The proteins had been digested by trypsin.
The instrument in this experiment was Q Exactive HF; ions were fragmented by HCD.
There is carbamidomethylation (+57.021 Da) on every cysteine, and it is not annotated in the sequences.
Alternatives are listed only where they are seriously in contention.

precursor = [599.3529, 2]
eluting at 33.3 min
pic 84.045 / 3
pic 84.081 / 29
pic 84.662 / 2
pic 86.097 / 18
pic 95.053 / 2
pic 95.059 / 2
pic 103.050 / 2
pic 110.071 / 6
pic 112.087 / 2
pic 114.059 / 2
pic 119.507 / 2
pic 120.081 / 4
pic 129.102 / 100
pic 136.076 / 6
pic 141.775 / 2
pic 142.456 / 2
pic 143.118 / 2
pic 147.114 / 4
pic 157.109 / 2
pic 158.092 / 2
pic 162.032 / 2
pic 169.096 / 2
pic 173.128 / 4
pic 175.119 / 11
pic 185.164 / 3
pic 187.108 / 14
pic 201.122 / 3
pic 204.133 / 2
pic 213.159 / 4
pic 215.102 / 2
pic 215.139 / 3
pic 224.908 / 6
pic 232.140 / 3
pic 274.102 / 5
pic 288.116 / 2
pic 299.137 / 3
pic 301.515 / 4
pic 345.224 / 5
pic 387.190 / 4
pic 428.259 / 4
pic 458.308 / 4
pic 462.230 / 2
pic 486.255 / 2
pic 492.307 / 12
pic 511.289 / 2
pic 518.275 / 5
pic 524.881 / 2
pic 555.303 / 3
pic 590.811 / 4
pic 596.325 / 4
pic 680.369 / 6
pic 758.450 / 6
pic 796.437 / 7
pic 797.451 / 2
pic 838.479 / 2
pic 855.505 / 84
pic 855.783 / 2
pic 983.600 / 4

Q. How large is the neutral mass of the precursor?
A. The m/z less the proton mass (1.00728), all multiplied by 2, is 1196.691 Da.

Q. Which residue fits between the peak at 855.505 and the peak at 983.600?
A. Difference 128.095, in line with lysine (K) (residue mass 128.095).

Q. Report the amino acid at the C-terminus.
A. R, that is, arginine.

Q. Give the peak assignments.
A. 175.12 [y1] | 232.14 [y2] | 345.22 [y3] | 458.31 [y4] | 758.45 [y7] | 855.51 [y8] | 428.26 [y8^2+] | 983.60 [y9] | 492.31 [y9^2+] | 215.10 [b2] | 157.11 [y1-18] | 158.09 [y1-17] | 838.48 [y8-17] | 187.11 [a2] | 299.14 [int. PSN] | 511.29 [int. PSNVL] | 84.08 [imm K-17] | 86.10 [imm L/I] | 112.09 [imm R-17]

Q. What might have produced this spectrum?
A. DVKPSNVLIGR [0.99]

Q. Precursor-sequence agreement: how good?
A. Calculation gives m/z 599.3511, hence an error of +2.9 ppm.